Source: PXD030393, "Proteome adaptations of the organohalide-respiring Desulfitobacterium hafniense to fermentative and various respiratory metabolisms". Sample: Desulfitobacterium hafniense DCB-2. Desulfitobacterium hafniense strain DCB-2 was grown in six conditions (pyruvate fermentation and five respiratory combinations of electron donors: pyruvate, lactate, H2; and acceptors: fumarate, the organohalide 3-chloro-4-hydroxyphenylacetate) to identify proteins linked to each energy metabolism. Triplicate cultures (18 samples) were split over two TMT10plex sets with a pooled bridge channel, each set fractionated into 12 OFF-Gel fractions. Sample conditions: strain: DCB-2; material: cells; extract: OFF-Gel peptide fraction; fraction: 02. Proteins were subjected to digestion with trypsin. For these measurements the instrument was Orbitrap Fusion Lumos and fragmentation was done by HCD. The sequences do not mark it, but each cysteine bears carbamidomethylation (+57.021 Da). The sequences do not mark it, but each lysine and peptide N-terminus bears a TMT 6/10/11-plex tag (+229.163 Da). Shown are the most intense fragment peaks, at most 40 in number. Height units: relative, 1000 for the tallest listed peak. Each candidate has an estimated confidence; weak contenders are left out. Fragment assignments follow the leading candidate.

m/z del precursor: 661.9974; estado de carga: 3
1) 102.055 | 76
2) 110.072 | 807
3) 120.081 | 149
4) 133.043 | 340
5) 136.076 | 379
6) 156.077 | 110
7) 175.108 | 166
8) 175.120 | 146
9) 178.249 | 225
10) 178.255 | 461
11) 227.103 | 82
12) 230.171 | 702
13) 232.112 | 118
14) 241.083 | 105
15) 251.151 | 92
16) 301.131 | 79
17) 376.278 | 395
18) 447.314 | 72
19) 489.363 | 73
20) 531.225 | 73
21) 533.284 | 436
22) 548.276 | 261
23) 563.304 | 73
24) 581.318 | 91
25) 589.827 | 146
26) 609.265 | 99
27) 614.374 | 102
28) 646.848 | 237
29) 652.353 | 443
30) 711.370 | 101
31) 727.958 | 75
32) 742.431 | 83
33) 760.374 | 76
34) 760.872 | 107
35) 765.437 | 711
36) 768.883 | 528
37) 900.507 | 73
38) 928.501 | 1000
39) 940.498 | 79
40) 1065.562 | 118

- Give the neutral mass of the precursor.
  Applying (m/z − 1.00728) × 3 yields 1982.970 Da.

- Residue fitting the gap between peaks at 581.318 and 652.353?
  The separation is 71.035, consistent with alanine (A) at residue mass 71.037.

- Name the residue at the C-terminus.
  Glycine, G.

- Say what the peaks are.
  b6 (928.501), imm. H (110.072), b5 (765.437), intact tag (230.171), b11²⁺ (768.883), b4 (652.353), b7²⁺ (533.284), imm. Y (136.076), imm. C(cam) (133.043), b9²⁺ (646.848), y2 (175.108), b8²⁺ (589.827), b7 (1065.562), b11-NH3²⁺ M+1 (760.872), b10²⁺ (711.370), internal HL (251.151), b3 (581.318), internal YH (301.131), imm. E (102.055), b11-NH3²⁺ (760.374), b3-H2O (563.304), a6 (900.507)

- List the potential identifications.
    YTSAIYHLNEDLCVG (99%)

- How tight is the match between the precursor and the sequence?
  Compared with the calculated m/z (661.9943), the error amounts to +4.7 ppm.

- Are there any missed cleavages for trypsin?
  Missed sites: 0.

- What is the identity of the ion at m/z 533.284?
  Assignment for m/z 533.284: b7²⁺, i.e. the first 7 residues (YTSAIYH), charge 2+.